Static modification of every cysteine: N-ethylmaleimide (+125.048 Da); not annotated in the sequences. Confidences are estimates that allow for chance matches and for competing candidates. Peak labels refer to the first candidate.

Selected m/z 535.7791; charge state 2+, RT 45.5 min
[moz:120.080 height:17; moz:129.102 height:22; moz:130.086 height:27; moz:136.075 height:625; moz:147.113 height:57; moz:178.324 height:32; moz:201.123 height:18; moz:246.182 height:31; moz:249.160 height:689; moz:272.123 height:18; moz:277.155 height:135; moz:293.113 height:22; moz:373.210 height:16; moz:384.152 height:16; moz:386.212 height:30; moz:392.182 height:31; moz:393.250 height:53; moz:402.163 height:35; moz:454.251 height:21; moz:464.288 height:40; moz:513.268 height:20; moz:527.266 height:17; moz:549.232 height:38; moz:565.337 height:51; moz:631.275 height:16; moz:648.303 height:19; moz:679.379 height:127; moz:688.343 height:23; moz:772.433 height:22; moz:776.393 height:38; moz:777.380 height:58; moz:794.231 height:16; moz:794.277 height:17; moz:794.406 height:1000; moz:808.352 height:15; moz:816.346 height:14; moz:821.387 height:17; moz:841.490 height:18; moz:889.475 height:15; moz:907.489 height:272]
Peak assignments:
Imm-F: 120.080
y1-H2O: 129.102
y1-NH3: 130.086
Imm-Y: 136.075
y1: 147.113
y2: 246.182
a2: 249.160
b2: 277.155
b3: 392.182
y3: 393.250
int(DNTA): 402.163
y8 2+: 454.251
y4: 464.288
prec-NH3 2+: 527.266
y5: 565.337
y6: 679.379
y7-H2O: 776.393
y7-NH3: 777.380
y7: 794.406
b7-NH3: 808.352
y8-H2O: 889.475
y8: 907.489
Call: YLDNTAFVK
Confidence: 99%
Alternative assignments: none
Modifications: none | Elemental formula: C50H75N11O15 | Error: -0.7 ppm | Bonds covered: 8 of 8 | Residues the ladder does not order: none

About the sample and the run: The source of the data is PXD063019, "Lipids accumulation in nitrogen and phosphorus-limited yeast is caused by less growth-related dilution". The study's record names Yarrowia lipolytica and Rhodotorula toruloides. Cleavage enzyme: trypsin. Fragmented using HCD.